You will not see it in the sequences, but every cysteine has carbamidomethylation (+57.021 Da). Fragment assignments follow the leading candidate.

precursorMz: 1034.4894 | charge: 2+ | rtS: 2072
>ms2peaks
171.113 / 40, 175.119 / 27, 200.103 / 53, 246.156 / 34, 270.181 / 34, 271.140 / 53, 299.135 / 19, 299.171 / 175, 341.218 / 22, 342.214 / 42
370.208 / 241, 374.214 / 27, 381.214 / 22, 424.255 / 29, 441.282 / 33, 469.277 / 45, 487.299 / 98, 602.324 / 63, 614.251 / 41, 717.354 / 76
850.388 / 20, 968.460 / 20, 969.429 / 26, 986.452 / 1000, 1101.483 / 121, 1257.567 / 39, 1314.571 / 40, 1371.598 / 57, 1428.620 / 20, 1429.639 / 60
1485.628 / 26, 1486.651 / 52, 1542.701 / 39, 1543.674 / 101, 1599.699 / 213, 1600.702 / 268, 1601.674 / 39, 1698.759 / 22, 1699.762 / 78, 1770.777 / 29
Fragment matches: y9 = 986.452; y18 iso1 = 1600.702; b4 = 370.208; y18 = 1599.699; b3 = 299.171; y10 = 1101.483; y4 = 487.299; y6 = 717.354; y5 = 602.324; y14 = 1371.598; internal-AQ = 200.103; internal-AQA = 271.140; b5 = 469.277; a4 = 342.214; b2 = 171.113; y12 = 1257.567; y2 = 246.156; a5 = 441.282; y1 = 175.119; y3 = 374.214; y9-NH3 = 969.429; y19 = 1698.759; y15 = 1428.620
Top hit: VAQAVGGGGGGGVDPGDDDLQAR (99%)
PTMs: none | Mass error: +1.2 ppm | Intensity explained: 81% | Cleavages seen: 15 of 22 | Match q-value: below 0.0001 | Taxon: Sordaria macrospora | Order not fixed by the main ion series: V1-A2, G12-V13, P15-D17

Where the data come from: Biological source: Sordaria macrospora. Sample details: strain: R19027 (wild type); genotype: wild type; genome: PRJNA391581; material: mycelium; time: 7 days; medium: BMM liquid medium; method: trypsin digestion, pH 8. The digest was prepared with trypsin.